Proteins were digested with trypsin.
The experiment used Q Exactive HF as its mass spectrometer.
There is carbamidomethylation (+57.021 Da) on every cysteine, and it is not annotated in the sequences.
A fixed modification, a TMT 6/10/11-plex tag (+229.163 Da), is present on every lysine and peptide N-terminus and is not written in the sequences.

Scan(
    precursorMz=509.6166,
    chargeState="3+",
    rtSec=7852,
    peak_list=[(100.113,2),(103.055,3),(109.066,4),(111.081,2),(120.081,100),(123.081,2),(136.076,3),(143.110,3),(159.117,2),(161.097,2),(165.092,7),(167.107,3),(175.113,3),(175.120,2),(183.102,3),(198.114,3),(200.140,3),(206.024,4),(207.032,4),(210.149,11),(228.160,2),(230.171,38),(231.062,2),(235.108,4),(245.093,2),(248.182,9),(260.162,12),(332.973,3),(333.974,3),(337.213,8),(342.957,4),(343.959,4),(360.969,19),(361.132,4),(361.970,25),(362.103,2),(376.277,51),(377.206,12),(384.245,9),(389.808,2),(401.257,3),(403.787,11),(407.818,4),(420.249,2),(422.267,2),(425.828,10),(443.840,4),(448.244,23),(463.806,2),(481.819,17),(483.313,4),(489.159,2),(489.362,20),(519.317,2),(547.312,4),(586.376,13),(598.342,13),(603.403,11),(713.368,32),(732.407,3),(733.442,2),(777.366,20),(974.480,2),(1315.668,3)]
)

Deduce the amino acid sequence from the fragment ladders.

The precursor at m/z 509.6166, charge 3+, has a neutral mass of 1525.828 Da.

y ladder, read from the C-terminal end, beginning with water plus a proton (19.018):
y1 376.277: +357.259 = K(+229.16)
y2 489.362: +113.085 = L/I
y3 603.403: +114.041 = N
From the end of the y ladder to the whole peptide (MH+): 923.43 = unidentified residues

Stepping through the b ions from the N-terminus, beginning from a proton (1.007):
b1 377.206: +376.199 = M(+15.99) with the terminal +229.16
b2 448.244: +71.038 = A
b3 547.312: +99.068 = V
b5 777.366: +230.054 = a gap consistent with D + D

From b 777.366, y 603.403 and the neutral mass: 147.07 = F

Combined: M(ox)AV<230.054>FNLK. These steps give only the mass of each gap. Each L may be isoleucine.

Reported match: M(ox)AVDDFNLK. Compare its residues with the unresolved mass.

DD accounts for the 230.054 gap (calc. 230.054).
Its calculated mass is 1525.822 Da, and the precursor gives 1525.828.

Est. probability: 99%
Marked peaks: 120.081 [imm. F], 230.171 [whole tag], 231.062 [int(DD)], 376.277 [y1], 377.206 [b1], 384.245 [b2-CH4SO], 420.249 [a2], 448.244 [b2], 483.313 [b3-CH4SO], 489.362 [y2], 519.317 [a3], 547.312 [b3], 586.376 [y3-NH3], 598.342 [b4-CH4SO], 603.403 [y3], 713.368 [b5-CH4SO], 733.442 [y4-NH3], 777.366 [b5], 974.480 [b7-CH4SO]